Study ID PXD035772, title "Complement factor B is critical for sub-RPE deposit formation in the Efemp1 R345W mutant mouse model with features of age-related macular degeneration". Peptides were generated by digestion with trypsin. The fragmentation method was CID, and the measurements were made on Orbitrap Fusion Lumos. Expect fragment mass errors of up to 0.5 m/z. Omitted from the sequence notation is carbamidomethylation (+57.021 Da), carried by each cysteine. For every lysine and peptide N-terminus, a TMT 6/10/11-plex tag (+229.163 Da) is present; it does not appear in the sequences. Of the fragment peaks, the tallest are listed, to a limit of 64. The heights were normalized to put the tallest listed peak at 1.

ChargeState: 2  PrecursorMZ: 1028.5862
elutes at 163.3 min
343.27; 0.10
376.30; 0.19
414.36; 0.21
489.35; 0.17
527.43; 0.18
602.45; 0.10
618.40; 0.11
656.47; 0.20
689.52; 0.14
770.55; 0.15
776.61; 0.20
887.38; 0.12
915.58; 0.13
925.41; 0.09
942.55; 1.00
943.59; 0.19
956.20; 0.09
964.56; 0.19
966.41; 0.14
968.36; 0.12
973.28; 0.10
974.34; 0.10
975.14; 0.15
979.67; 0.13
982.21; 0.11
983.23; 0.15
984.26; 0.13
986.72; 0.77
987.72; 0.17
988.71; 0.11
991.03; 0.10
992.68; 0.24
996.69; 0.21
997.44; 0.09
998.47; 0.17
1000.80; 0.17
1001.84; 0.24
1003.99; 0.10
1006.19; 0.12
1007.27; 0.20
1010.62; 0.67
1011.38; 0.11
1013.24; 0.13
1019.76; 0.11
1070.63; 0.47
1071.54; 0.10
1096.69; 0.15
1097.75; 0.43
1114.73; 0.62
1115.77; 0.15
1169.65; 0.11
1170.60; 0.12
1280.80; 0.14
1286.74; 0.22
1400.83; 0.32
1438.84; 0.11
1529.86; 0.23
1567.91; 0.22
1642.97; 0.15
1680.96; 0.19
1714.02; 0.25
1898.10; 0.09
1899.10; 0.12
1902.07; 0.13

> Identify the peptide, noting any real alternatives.
IAIENGDQPLSAELK
Assignment confidence: firm, 99%

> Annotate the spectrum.
  376.30 y(1)
  489.35 y(2)
  618.40 y(3)
  689.52 y(4)
  776.61 y(5)
  986.72 y(7)
  1114.73 y(8)
  1286.74 y(10)
  1400.83 y(11)
  1529.86 y(12)
  1642.97 y(13)
  1714.02 y(14)
  343.27 b(1)
  414.36 b(2)
  527.43 b(3)
  656.47 b(4)
  770.55 b(5)
  942.55 b(7)
  1070.63 b(8)
  1280.80 b(10)
  1438.84 b(12)
  1567.91 b(13)
  1680.96 b(14)
  1096.69 y(8)-H2O
  1097.75 y(8)-NH3
  1019.76 parent-H2O²⁺
  943.59 b(7) 13C
  987.72 y(7) 13C
  1071.54 b(8) 13C
  1115.77 y(8) 13C

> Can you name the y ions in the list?
y1, y2, y3, y4, y5, y7, y8, y10, y11, y12, y13 and y14.

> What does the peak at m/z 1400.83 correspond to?
m/z 1400.83 is assigned as y(11), that is, the last 11 residues (NGDQPLSAELK), charge 1+.